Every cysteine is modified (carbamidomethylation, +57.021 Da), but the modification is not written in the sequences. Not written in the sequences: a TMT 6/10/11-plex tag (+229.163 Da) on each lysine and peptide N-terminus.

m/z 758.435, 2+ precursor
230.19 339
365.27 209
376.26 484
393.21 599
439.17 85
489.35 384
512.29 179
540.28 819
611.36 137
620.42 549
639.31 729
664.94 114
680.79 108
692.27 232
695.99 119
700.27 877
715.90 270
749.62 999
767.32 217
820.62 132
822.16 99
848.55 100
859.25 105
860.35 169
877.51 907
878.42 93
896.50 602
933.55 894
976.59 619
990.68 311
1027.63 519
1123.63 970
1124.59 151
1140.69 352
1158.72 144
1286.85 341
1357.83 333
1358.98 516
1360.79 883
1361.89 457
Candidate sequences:
* YFVQEMLK - 99%
Modified residues: only the fixed ones; Calculated mass: 1514.8573 Da; Explained intensity: 59%; Backbone bonds with an ion: 7 of 7; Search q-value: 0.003; Observed mass: 1514.855 Da; Order not fixed by the main ion series: none
Peak identities: a1 365.27; y1 376.26; b1 393.21; y5^2+ 439.17; y2 489.35; a2 512.29; b2 540.28; a3 611.36; y3 620.42; b3 639.31; precursor-18^2+ 749.62; b4 767.32; y5 877.51; b5 896.50; y6 976.59; b6 1027.63; y7 1123.63; y7 M+1 1124.59; b7 1140.69

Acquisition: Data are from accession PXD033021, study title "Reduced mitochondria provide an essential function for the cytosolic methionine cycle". Sample species: Paratrimastix pyriformis. Conditions of this sample: material: cells; tmt channels: differential centrifugation subcellular fractions (LOPIT). The peptides result from digestion with trypsin. Measured on Orbitrap Fusion (CID). Fragment tolerance: 0.5 m/z.